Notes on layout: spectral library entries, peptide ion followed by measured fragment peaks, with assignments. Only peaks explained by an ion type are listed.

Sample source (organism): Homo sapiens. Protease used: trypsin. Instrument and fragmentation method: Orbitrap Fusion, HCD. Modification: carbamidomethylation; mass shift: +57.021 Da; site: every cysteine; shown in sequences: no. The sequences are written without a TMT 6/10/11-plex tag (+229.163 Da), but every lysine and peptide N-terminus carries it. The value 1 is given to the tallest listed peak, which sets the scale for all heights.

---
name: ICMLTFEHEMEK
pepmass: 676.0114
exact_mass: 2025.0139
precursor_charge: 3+
ms2:
  - [104.0528, 0.074, "imm. M"]
  - [110.0713, 0.758, "imm. H"]
  - [120.0807, 0.325, "imm. F"]
  - [230.1701, 0.414, "cleaved tag"]
  - [249.0980, 0.095, "EH-18 internal"]
  - [267.1087, 0.216, "EH internal"]
  - [343.2540, 0.117, "b1"]
  - [376.2756, 0.422, "y1"]
  - [451.7339, 0.431, "y5^2+"]
  - [503.2848, 0.153, "b2"]
  - [505.3185, 0.418, "y2"]
  - [631.3174, 0.285, "b8^2+"]
  - [634.3259, 0.330, "b3"]
  - [636.3598, 1.000, "y3"]
  - [670.0087, 0.167, "parent-18^3+"]
  - [695.8390, 0.299, "b9^2+"]
  - [747.4068, 0.386, "b4"]
  - [765.4020, 0.945, "y4"]
  - [830.4474, 0.231, "b5-18"]
  - [848.4573, 0.487, "b5"]
  - [902.4604, 0.375, "y5"]
  - [977.5142, 0.109, "b6-18"]
  - [995.5277, 0.230, "b6"]
  - [1031.5038, 0.114, "y6"]
  - [1096.5714, 0.102, "a7"]
  - [1124.5684, 0.898, "b7"]
Confidence in the match: confident, 99%

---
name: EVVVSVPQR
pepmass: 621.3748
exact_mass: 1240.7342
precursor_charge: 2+
ms2:
  - [175.1189, 0.764, "y1"]
  - [226.1186, 0.219, "PQ internal"]
  - [230.1701, 0.937, "cleaved tag"]
  - [286.1504, 0.081, "y2-17"]
  - [331.2176, 0.219, "a1"]
  - [359.2125, 0.675, "b1"]
  - [383.2037, 1.000, "y3-17"]
  - [400.2300, 0.401, "y3"]
  - [430.2851, 0.156, "a2"]
  - [458.2813, 0.513, "b2"]
  - [499.2997, 0.101, "y4"]
  - [557.3496, 0.501, "b3"]
  - [586.3311, 0.295, "y5"]
  - [612.3699, 0.218, "parent-18^2+"]
  - [656.4197, 0.442, "b4"]
  - [685.3992, 0.390, "y6"]
  - [725.4388, 0.450, "b5-18"]
  - [743.4510, 0.818, "b5"]
  - [784.4687, 0.498, "y7"]
  - [814.5255, 0.100, "a6"]
  - [824.5081, 0.654, "b6-18"]
  - [842.5203, 0.545, "b6"]
  - [883.5373, 0.708, "y8"]
  - [1067.6312, 0.114, "b8"]
Confidence in the match: confident, 99%

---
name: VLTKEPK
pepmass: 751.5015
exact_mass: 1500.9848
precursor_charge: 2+
ms2:
  - [230.1702, 0.781, "cleaved tag"]
  - [301.2436, 0.158, "a1"]
  - [329.2386, 0.397, "b1"]
  - [376.2751, 0.085, "y1"]
  - [442.3227, 0.224, "b2"]
  - [473.3286, 1.000, "y2"]
  - [515.3400, 0.153, "b5^2+"]
  - [530.8408, 0.068, "y5^2+"]
  - [543.3705, 0.103, "b3"]
  - [587.3846, 0.237, "y6^2+"]
  - [602.3721, 0.164, "y3"]
  - [742.4971, 0.225, "parent-18^2+"]
  - [900.6294, 0.207, "b4"]
  - [959.6304, 0.189, "y4"]
  - [1001.6789, 0.147, "a5"]
  - [1029.6722, 0.778, "b5"]
  - [1060.6775, 0.329, "y5"]
  - [1173.7617, 0.489, "y6"]
Confidence in the match: confident, 99%

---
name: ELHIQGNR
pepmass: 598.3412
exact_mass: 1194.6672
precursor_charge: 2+
ms2:
  - [110.0712, 0.275, "imm. H"]
  - [175.1190, 0.654, "y1"]
  - [230.1701, 0.812, "cleaved tag"]
  - [331.2175, 0.268, "a1"]
  - [346.1823, 0.165, "y3"]
  - [359.2124, 0.832, "b1"]
  - [425.7523, 0.236, "b5^2+"]
  - [444.3016, 0.141, "a2"]
  - [445.2603, 0.173, "b6-18^2+"]
  - [472.2968, 0.539, "b2"]
  - [474.2420, 0.294, "y4"]
  - [581.3625, 0.227, "a3"]
  - [587.3260, 0.328, "y5"]
  - [589.3353, 0.376, "parent-18^2+"]
  - [589.8301, 0.920, "parent-17^2+"]
  - [609.3552, 1.000, "b3"]
  - [722.4391, 0.465, "b4"]
  - [724.3842, 0.610, "y6"]
  - [820.4396, 0.141, "y7-17"]
  - [837.4696, 0.780, "y7"]
  - [850.4970, 0.240, "b5"]
  - [1021.5563, 0.364, "b7"]
Confidence in the match: confident, 99%